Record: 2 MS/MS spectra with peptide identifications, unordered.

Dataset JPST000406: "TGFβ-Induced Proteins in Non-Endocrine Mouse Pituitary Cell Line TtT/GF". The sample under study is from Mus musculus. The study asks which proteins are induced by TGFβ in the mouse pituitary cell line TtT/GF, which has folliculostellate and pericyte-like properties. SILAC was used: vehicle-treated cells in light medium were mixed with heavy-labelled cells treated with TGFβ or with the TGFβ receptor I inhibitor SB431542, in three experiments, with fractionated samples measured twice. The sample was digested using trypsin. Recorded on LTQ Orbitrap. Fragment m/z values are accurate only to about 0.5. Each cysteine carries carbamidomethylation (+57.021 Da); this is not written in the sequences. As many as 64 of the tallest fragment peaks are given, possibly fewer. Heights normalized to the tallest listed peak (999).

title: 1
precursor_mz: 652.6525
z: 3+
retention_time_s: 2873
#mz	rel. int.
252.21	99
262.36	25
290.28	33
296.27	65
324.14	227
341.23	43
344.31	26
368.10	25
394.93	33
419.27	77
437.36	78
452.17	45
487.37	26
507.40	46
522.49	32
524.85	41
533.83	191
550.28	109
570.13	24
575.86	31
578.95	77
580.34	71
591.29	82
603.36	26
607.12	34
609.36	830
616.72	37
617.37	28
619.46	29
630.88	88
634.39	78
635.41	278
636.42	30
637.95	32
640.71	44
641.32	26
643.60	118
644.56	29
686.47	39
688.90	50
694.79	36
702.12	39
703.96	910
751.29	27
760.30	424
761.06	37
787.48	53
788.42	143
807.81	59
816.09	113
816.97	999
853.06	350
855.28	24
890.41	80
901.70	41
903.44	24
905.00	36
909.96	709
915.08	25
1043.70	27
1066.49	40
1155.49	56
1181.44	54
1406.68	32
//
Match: HWILPQDYDHAQAEAR(+6.02)
Confidence: 99%
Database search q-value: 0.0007
Annotation: 252.21 [y_2+], 324.14 [b_2+], 419.27 [b_3-H2O+], 533.83 [y_9++], 550.28 [b_4+], 580.34 [y_5+], 591.29 [y_10++], 634.39 [y_6-NH3+], 688.90 [b_11++], 703.96 [y_12++], 760.30 [y_13++], 788.42 [y_7+], 816.97 [y_14++], 853.06 [b_14++], 890.41 [b_7+], 903.44 [y_8+], 909.96 [y_15++], 1066.49 [y_9+], 1406.68 [y_12+]

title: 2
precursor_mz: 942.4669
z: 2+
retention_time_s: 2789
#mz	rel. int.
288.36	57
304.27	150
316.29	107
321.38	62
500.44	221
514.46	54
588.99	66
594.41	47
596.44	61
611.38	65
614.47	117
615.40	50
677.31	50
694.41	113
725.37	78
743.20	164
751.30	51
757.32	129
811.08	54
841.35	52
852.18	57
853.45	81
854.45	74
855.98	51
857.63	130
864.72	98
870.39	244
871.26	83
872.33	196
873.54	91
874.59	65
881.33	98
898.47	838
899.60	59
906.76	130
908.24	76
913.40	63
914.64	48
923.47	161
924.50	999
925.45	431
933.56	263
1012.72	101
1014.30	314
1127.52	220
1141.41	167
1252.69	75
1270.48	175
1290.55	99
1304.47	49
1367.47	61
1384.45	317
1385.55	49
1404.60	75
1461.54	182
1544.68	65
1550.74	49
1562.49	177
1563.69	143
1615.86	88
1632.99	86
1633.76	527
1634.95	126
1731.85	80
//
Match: HLATGNYLAAEENPSYK(+6.02)
Confidence: 99%
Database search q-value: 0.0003
Annotation: 304.27 [b_3-H2O+], 316.29 [y_2+], 500.44 [y_4+], 594.41 [b_6+], 614.47 [y_5+], 615.40 [y_5+ isotope], 725.37 [y_6-H2O+], 743.20 [y_6+], 757.32 [b_7+], 852.18 [b_8-H2O+], 853.45 [b_8-NH3+], 870.39 [b_8+], 871.26 [b_8+ isotope], 872.33 [y_7+], 913.40 [a_9+], 923.47 [b_9-H2O+], 924.50 [b_9-NH3+], 925.45 [b_9-NH3+ isotope], 933.56 [precursor-H2O++], 1014.30 [y_9+], 1127.52 [y_10+], 1141.41 [b_11+], 1252.69 [b_12-H2O+], 1270.48 [b_12+], 1290.55 [y_11+], 1367.47 [b_13-NH3+], 1384.45 [b_13+], 1385.55 [b_13+ isotope], 1404.60 [y_12+], 1461.54 [y_13+], 1544.68 [y_14-H2O+], 1550.74 [b_15-H2O+], 1562.49 [y_14+], 1563.69 [y_14+ isotope], 1633.76 [y_15+], 1634.95 [y_15+ isotope], 1731.85 [b_16+]